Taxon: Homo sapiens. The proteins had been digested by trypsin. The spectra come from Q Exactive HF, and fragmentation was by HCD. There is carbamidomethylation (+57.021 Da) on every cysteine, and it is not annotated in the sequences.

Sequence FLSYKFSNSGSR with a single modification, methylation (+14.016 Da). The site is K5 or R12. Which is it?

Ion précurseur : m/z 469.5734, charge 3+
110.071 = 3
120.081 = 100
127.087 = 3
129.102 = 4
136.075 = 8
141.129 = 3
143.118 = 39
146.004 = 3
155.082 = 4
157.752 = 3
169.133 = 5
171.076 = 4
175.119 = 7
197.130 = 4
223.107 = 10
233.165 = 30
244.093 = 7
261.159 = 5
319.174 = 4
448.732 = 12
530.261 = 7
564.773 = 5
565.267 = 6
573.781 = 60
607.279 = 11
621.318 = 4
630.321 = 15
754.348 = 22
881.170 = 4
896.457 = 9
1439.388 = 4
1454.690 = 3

Take y1 at 175.119, y6 at 607.279 and y7 at 754.348: this evidence fits K5 and not R12. The modification is located at K5, i.e. FLSYK[+14.0157]FSNSGSR.

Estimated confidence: 0.90
Fragment matches: F immonium at 120.081, Y immonium at 136.075, y1 at 175.119, a2 at 233.165, b2 at 261.159, y3 at 319.174, y8^2+ at 448.732, y9^2+ at 530.261, b10-NH3^2+ at 564.773, y10-NH3^2+ at 565.267, y10^2+ at 573.781, y6 at 607.279, y11-H2O^2+ at 621.318, y11^2+ at 630.321, y7 at 754.348, y8 at 896.457